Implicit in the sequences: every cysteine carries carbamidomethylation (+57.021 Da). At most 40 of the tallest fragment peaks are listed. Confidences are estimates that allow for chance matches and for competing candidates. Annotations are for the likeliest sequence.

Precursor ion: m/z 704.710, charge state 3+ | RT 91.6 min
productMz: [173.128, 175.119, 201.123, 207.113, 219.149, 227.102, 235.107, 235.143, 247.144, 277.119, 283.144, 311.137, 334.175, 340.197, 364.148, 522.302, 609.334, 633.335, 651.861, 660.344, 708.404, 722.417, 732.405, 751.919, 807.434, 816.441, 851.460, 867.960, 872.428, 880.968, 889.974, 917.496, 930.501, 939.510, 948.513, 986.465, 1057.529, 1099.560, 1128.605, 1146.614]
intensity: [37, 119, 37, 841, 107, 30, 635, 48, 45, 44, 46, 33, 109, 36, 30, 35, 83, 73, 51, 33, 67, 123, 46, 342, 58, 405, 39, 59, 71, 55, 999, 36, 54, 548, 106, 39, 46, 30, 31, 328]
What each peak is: [(173.13, "internal SL-CO"), (175.12, "y1"), (201.12, "internal SL"), (207.11, "a2"), (219.15, "internal VF-CO"), (227.10, "internal PE"), (235.11, "b2"), (247.14, "internal VF"), (277.12, "internal FE"), (334.18, "b3"), (364.15, "internal FES"), (522.30, "y4"), (609.33, "y5"), (651.86, "y11++"), (708.40, "y12++"), (722.42, "y6"), (751.92, "y13++"), (807.43, "y14-H2O++"), (816.44, "y14++"), (851.46, "y7"), (880.97, "y15-H2O++"), (889.97, "y15++"), (930.50, "y8-H2O"), (939.51, "y16++"), (948.51, "y8"), (1128.61, "y10-H2O"), (1146.61, "y10")]
Best match: AYVFESLRPTPELSFTVR
Confidence: 99%
Alternative assignments: none found
Chemical formula: C98H150N24O28
Theoretical neutral mass: 2111.1051 Da
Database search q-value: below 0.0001
Protein match: Phosphoglucomutase (IGS65_002860, A0AAX1K4R5)
Location: 114-131
Neutral mass: 2111.108 Da

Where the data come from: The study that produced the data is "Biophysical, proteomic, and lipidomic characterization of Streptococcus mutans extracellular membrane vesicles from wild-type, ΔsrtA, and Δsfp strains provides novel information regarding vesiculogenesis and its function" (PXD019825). organism=Streptococcus mutans serotype C. Experimental condition: material: cytoplasmic membrane; medium: Terleckyj defined medium; genotype: sfp deletion. The digest was prepared with trypsin. Data acquired on Q Exactive HF.